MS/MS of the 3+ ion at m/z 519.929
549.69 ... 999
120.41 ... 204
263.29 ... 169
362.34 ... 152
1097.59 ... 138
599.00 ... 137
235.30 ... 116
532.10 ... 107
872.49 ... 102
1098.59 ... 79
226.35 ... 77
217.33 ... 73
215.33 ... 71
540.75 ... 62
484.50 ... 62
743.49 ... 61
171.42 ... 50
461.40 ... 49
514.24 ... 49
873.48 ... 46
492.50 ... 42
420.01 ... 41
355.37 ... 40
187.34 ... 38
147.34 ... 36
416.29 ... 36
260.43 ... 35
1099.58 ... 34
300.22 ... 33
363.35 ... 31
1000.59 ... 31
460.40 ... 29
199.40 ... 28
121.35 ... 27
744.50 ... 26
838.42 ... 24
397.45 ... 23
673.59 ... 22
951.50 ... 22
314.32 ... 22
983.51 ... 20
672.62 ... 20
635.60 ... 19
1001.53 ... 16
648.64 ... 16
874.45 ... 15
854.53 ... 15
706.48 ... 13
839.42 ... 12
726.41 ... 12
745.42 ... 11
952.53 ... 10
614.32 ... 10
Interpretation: FDVVPQEC(cam)VSHIK 0.99
Molecular formula: C69H108N18O21S; Calculated monoisotopic mass: 1556.7657 Da; Intensity explained: 72%; Backbone bonds with an ion: 10 of 12; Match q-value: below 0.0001; Organism: Arabidopsis thaliana; Observed mass: 1556.765 Da
Peak assignments: 147.34 y1, 260.43 y2, 397.45 y3, 199.40 y3²⁺, 484.50 y4, 743.49 y6, 872.49 y7, 1000.59 y8, 1097.59 y9, 549.69 y9²⁺, 599.00 y10²⁺, 263.29 b2, 362.34 b3, 461.40 b4, 235.30 a2, 514.24 prec-H2O³⁺, 120.41 Imm-F, 363.35 b3 iso1, 744.50 y6 iso1, 873.48 y7 iso1, 1001.53 y8 iso1, 1098.59 y9 iso1

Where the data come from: Organism of origin: Arabidopsis thaliana. The sample: material: seedlings; time: 10 days old. Enzyme used for proteolysis: trypsin. The instrument was Orbitrap Fusion. Low-resolution MS/MS; allow 0.5 m/z on fragment masses.